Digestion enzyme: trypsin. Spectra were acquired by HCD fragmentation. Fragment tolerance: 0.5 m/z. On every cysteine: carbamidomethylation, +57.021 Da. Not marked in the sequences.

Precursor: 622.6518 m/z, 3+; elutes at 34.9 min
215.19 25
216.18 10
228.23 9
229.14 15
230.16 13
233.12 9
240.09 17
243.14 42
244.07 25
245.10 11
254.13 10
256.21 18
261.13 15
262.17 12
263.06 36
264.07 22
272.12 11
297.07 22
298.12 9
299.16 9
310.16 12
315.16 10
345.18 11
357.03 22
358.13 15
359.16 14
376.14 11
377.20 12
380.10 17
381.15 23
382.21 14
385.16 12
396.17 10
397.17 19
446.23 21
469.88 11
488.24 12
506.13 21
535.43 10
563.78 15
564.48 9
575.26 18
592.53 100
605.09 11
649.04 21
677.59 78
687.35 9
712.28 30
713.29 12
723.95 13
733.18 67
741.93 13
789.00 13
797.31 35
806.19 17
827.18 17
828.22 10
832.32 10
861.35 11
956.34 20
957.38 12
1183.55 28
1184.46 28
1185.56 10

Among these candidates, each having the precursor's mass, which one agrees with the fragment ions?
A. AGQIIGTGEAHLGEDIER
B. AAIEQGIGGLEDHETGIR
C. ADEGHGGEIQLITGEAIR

B; AAIEQGIGGLEDHETGIR. A count of matched b and y ions gives 2 for A, 17 for B and 5 for C.

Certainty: 0.99
Ions assigned: b3 256.21, y3 345.18, b4 385.16, y4 446.23, y9 2+ 535.43, y10 2+ 563.78, y5 575.26, y11 2+ 592.53, y12 2+ 649.04, y13 2+ 677.59, y6 712.28, y6 isotope 713.29, b9 797.31, y15 2+ 806.19, y8 956.34, y8 isotope 957.38, y11 1183.55